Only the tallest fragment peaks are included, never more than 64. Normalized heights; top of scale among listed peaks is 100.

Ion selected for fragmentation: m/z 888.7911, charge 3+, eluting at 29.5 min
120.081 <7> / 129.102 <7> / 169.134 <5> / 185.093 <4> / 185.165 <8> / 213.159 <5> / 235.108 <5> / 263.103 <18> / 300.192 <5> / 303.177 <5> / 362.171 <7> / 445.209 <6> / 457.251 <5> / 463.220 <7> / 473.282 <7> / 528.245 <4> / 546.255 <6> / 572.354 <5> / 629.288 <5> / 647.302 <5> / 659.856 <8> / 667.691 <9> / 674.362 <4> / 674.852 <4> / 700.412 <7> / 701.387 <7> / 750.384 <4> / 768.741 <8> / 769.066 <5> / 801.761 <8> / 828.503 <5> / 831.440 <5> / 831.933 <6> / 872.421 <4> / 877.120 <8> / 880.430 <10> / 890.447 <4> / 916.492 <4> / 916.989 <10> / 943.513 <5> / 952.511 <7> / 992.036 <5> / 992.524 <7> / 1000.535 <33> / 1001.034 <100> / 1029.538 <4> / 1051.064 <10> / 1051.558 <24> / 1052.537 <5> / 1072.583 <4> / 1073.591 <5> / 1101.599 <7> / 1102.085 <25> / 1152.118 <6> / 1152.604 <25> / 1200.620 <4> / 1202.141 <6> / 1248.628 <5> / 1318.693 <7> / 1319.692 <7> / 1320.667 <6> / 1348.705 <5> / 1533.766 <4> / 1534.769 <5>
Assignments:
303.177	y3
473.282	y5
572.354	y6
700.412	y7
828.503	y8
1072.583	y10
1200.620	y11
674.362	y12 2+
1533.766	y14
831.440	y15 2+
916.492	y17 2+
1000.535	y19 2+
1051.064	y20 2+
1101.599	y21 2+
1152.118	y22 2+
263.103	b2
362.171	b3
463.220	b4
992.036	y19-NH3 2+
445.209	b4-H2O
546.255	b5-H2O
647.302	b6-H2O
872.421	b9-H2O
235.108	a2
120.081	imm F
1051.558	y20 2+ isotope
1073.591	y10 isotope
1534.769	y14 isotope
Ranking: {"FDVTTTPAGLKADFQEDKQVAVAGR": 0.99}
PTMs: none | Chemical formula: C117H186N32O39 | Monoisotopic mass: 2663.3555 Da | Precursor mass error: -1.5 ppm | Cleavages seen: 16 of 24 | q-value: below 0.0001 | Species: Akkermansia muciniphila | Precursor neutral mass: 2663.351 Da

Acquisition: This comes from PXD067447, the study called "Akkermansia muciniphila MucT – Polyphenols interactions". The sample was sourced from Akkermansia muciniphila ATCC BAA-835. Sample conditions: strain: MucT (ATCC BAA-835); material: cells; medium: basal medium; treatment: vehicle control; time: 21 h. The peptides result from digestion with trypsin. The peptide ions were fragmented by HCD; the mass spectrometer was Orbitrap Exploris 480.